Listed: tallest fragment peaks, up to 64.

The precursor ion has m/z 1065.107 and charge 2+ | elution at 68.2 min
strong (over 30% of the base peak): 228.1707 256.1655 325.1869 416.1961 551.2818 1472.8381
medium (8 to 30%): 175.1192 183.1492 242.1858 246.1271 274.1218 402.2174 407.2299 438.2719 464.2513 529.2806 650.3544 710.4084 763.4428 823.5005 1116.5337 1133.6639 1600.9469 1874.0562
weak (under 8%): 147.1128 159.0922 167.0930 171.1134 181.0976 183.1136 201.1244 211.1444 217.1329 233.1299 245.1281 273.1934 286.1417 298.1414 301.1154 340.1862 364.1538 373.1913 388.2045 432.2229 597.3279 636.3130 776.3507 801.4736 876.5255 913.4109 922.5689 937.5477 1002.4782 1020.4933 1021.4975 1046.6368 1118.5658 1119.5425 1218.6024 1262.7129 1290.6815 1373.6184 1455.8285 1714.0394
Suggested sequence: (+57.02)-VVC(+57.02)LKPLESGLLLVSGPYK [75%]
Neutral mass: 2128.199 Da
Fragment matches: y1 = 147.1128 | int. GL = 171.1134 | int. PL-CO = 183.1492 | int. PL = 211.1444 | a2 = 228.1707 | int. LK = 242.1858 | int. C(+57.02)L-CO = 246.1271 | b2 = 256.1655 | int. C(+57.02)L = 274.1218 | int. PLE = 340.1862 | int. VC(+57.02)L = 373.1913 | a3 = 388.2045 | int. C(+57.02)LK = 402.2174 | y3 = 407.2299 | b3 = 416.1961 | y4 = 464.2513 | b4 = 529.2806 | y5 = 551.2818 | int. PLESGL = 597.3279 | y6 = 650.3544 | y7 = 763.4428 | y8 = 876.5255 | y17^2 = 937.5477 | y10 = 1046.6368 | y11 = 1133.6639 | y12 = 1262.7129 | y14-NH3 = 1455.8285 | y14 = 1472.8381 | y15 = 1600.9469 | y16 = 1714.0394 | y17 = 1874.0562

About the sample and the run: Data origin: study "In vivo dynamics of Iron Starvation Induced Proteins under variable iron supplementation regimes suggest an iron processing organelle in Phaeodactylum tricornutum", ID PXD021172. The sample is from Phaeodactylum tricornutum. Recorded for this sample: material: cells. Protease for the digest: trypsin. The spectra were recorded on Q Exactive Plus.